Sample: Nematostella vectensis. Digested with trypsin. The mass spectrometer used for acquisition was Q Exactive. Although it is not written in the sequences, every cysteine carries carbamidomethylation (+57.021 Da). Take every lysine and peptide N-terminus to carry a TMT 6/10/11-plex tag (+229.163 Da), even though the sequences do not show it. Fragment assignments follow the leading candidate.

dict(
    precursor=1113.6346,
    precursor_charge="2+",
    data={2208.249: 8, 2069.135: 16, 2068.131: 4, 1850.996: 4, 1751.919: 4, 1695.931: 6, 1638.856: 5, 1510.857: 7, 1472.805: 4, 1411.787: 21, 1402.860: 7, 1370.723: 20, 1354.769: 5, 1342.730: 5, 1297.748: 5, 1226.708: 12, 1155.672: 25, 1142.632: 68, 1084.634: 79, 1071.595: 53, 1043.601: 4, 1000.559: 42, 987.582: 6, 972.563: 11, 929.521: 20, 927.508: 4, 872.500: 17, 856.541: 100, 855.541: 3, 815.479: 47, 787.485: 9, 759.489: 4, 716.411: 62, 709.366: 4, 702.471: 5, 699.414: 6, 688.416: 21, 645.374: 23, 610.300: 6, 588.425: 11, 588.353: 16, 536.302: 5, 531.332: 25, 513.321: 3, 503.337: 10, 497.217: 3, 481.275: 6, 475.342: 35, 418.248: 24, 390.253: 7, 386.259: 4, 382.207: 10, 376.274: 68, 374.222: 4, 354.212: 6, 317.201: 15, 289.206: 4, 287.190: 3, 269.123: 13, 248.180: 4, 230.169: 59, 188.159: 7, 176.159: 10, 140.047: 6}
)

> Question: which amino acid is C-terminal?
K, that is, lysine.

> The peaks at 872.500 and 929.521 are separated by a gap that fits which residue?
Gap: 57.021 | Match: glycine (G) | Residue mass: 57.021

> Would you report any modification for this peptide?
No modification to report.

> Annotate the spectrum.
y_1+ = 376.27, y_2+ = 475.34, y_3+ = 588.43, y_4+ = 702.47, y_5+ = 759.49, y_6+ = 856.54, y_7+ = 987.58, y_8+ = 1084.63, y_9+ = 1155.67, y_10+ = 1226.71, y_11+ = 1297.75, y_12+ = 1354.77, y_13+ = 1411.79, y_14+ = 1510.86, y_17+ = 1695.93, b_1+ = 317.20, b_2+ = 418.25, b_3+ = 531.33, b_4+ = 588.35, b_5+ = 645.37, b_6+ = 716.41, b_7+ = 815.48, b_8+ = 872.50, b_9+ = 929.52, b_10+ = 1000.56, b_11+ = 1071.60, b_12+ = 1142.63, b_14+ = 1370.72, b_18+ = 1751.92, b_19+ = 1851.00, b_3-H2O+ = 513.32, a_1+ = 289.21, a_2+ = 390.25, a_3+ = 503.34, a_6+ = 688.42, a_7+ = 787.49, a_10+ = 972.56, a_11+ = 1043.60, a_14+ = 1342.73, int(PGN) = 269.12, int(PGNI) = 382.21, int(PGNIV) = 481.28, int(PMPGN) = 497.22, int(PMPGNI) = 610.30, whole tag = 230.17

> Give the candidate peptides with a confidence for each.
STLGGAVGGAAAPMPGNIVK, probability 0.99